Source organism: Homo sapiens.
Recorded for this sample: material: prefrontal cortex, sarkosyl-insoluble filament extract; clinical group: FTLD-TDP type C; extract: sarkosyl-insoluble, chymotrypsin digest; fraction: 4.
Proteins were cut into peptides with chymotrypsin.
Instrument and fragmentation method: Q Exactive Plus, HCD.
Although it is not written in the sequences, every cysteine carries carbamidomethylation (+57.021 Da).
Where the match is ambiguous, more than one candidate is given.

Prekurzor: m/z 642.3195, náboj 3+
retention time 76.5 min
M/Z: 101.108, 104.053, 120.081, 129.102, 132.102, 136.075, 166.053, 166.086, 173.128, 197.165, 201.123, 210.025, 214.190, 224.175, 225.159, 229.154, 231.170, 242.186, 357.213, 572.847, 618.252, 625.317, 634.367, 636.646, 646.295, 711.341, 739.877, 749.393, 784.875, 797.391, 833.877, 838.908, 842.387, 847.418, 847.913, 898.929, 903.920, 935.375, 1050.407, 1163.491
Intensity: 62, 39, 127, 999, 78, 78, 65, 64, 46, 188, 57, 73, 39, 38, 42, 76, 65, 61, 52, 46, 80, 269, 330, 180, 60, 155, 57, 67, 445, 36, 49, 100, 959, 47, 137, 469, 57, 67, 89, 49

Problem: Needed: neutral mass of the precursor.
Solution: Applying (m/z − 1.00728) × 3 yields 1923.937 Da.

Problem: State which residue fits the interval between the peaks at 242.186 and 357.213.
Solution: The difference is 115.027, which corresponds to aspartate (D), residue mass 115.027.

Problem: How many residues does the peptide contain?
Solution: Residue count: 17.

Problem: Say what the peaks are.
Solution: 101.108: a1 | 120.081: immonium F | 166.086: y1 | 214.190: a2 | 224.175: b2-H2O | 225.159: b2-NH3 | 242.186: b2 | 357.213: b3 | 625.317: y11²⁺ | 634.367: y5 | 636.646: p-NH3³⁺ | 646.295: b12²⁺ | 711.341: y13²⁺ | 749.393: y6 | 784.875: y14²⁺ | 833.877: y15-NH3²⁺ | 842.387: y15²⁺ | 898.929: y16²⁺

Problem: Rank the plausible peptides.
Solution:
1. KIDFGDSARADDARQLF: 99%

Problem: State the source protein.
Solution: Guanine nucleotide-binding protein G(i) subunit alpha-1 (GNAI1, P63096), residues 92 to 108.